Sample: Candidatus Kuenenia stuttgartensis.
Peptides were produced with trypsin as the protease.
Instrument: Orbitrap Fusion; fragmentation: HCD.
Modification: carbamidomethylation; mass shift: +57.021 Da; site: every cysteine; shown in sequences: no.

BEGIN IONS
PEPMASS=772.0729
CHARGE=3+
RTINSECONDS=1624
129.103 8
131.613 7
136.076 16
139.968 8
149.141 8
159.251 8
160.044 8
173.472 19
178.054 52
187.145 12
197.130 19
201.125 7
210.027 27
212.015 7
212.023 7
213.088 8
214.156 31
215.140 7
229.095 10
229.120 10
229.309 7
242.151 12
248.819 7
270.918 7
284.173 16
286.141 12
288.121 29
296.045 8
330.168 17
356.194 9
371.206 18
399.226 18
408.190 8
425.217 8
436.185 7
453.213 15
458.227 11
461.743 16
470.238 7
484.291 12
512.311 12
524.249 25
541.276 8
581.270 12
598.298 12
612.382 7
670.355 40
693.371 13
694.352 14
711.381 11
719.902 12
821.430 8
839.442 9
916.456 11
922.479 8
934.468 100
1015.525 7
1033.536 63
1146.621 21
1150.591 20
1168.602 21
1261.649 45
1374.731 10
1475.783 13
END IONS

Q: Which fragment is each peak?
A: {"284.173": "y2", "371.206": "y3", "484.291": "y4", "670.355": "y6", "934.468": "y8", "1033.536": "y9", "1146.621": "y10", "1261.649": "y11", "1374.731": "y12", "1475.783": "y13", "242.151": "b2", "356.194": "b3", "470.238": "b4", "541.276": "b5", "598.298": "b6", "711.381": "b7", "839.442": "b8", "1168.602": "b11", "129.103": "y1-H2O", "916.456": "y8-H2O", "1015.525": "y9-H2O", "453.213": "b4-NH3", "524.249": "b5-NH3", "581.270": "b6-NH3", "693.371": "b7-H2O", "694.352": "b7-NH3", "821.430": "b8-H2O", "922.479": "b9-H2O", "1150.591": "b11-H2O", "214.156": "a2", "187.145": "int. TL-CO", "197.130": "int. TL-H2O", "201.125": "int. IS", "215.140": "int. TL", "229.095": "int. NN", "229.120": "int. LD", "288.121": "int. TGE", "330.168": "int. TLD", "458.227": "int. QTLD", "136.076": "imm Y"}

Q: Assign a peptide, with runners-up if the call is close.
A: QINNAGIQTLDIVYTGEISHK (confidence 99%)

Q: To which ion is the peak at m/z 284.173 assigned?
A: The signal at m/z 284.173 is annotated y2: the last 2 residues (HK), charge 1+.